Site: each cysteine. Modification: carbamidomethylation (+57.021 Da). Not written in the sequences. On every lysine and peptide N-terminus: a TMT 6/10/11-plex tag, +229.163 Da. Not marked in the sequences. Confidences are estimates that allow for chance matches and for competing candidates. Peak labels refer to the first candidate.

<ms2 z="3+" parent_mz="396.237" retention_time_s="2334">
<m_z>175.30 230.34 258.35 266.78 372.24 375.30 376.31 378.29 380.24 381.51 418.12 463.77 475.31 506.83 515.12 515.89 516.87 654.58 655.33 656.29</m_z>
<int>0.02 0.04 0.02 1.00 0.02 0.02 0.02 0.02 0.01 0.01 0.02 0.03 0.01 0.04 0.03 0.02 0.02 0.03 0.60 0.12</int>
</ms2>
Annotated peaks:
515.12 → y5
258.35 → y5^2+
506.83 → b8^2+
Candidates: {"TLVEGVPSR": "90%"}
Modifications: only the fixed ones; Elemental formula: C49[13C]4H92N13[15N]O16; Theoretical neutral mass: 1185.6920 Da; Bonds covered: 2 of 8; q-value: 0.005; Observed mass: 1185.689 Da; Residues whose order the peaks leave open: T1-E4, G5-S8

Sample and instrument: Sample: Homo sapiens. Conditions of this sample: fraction: 18. Enzyme used for proteolysis: trypsin. Mass spectrometer: Orbitrap Fusion Lumos. Fragmentation method: CID. Fragment tolerance: 0.5 m/z.